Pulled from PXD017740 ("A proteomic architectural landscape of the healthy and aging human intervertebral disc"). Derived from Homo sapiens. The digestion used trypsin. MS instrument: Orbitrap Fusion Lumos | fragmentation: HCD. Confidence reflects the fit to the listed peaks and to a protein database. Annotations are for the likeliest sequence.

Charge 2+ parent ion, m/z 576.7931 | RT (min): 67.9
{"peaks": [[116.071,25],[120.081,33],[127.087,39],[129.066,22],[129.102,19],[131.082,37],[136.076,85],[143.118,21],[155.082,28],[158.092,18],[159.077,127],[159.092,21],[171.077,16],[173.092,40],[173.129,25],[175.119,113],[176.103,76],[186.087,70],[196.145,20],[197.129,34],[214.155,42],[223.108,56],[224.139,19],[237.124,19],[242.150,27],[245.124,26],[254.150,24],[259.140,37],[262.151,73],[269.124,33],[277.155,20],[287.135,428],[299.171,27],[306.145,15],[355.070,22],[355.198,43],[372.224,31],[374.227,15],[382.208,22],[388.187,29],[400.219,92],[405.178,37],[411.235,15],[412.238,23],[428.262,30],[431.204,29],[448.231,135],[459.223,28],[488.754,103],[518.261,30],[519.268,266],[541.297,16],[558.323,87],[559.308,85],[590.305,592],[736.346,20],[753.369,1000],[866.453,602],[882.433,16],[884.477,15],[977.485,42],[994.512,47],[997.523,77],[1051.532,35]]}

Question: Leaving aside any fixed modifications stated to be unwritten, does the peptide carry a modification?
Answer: No.

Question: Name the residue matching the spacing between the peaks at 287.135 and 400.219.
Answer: The spacing of 113.084 matches leucine or isoleucine (L/I), whose residue mass is 113.084.

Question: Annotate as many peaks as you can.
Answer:
a2	131.082
Y immonium	136.076
y1-NH3	158.092
b2	159.077
W immonium	159.092
y1	175.119
internal GQ	186.087
internal QL-CO	214.155
internal QL	242.150
y2-NH3	245.124
a3	259.140
y2	262.151
b3-H2O	269.124
internal LY	277.155
b3	287.135
internal GQL	299.171
internal YAA	306.145
a4	372.224
b4-H2O	382.208
b4	400.219
y3-NH3	431.204
y3	448.231
y8-H2O++	488.754
y4	519.268
y5	590.305
y6-NH3	736.346
y6	753.369
y7	866.453
y8-NH3	977.485
y8	994.512
y9	1051.532

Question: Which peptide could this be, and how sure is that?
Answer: TGQLYAAWSR
Confidence in the match: 99%

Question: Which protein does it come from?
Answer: Aggrecan core protein (ACAN, P16112), residues 608 to 617.

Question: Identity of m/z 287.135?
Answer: That peak, m/z 287.135, is b3: the first 3 residues (TGQ), charge 1+.